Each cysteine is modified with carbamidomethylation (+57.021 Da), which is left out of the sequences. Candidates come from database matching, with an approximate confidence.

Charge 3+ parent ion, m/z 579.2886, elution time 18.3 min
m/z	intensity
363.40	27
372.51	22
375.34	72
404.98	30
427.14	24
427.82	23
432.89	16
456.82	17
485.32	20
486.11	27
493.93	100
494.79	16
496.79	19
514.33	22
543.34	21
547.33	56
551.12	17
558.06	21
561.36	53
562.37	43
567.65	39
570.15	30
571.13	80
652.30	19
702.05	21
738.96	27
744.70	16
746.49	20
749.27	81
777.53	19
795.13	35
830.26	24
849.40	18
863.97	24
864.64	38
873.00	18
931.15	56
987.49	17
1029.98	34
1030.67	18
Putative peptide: KGTNLETQDPNYDIK [99%]
PTMs: none | Monoisotopic mass: 1734.8424 Da | Precursor mass error: +0.9 ppm | From protein: Ribonucleoside-triphosphate reductase class III catalytic subunit (C8U37_11194, A0A2T5IJN1) | Protein positions: 363-377 | Neutral mass: 1734.844 Da
Explained peaks:
m/z 375.34: y3+
m/z 427.82: b8-H2O++
m/z 432.89: y7++
m/z 485.32: b9-H2O++
m/z 496.79: y8++
m/z 514.33: b5+
m/z 547.33: y9++
m/z 652.30: y5+
m/z 738.96: b13++
m/z 749.27: y6+
m/z 864.64: y7+
m/z 987.49: b9+

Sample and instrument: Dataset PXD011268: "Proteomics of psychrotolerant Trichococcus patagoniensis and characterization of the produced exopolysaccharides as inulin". The sample originates from Trichococcus patagoniensis. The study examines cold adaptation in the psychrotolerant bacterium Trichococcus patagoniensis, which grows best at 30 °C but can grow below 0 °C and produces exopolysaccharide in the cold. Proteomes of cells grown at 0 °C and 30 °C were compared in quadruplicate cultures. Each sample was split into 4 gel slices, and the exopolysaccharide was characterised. Sample conditions: strain: DSM 18806T; material: cells; treatment: growth at 30 °C; extract: French press lysate, in-gel tryptic digest; fraction: gel slice a. The proteins were cleaved with trypsin. For these measurements the instrument was LTQ Orbitrap and fragmentation was done by CID. Fragments were measured at unit resolution, so match them within 0.5 m/z.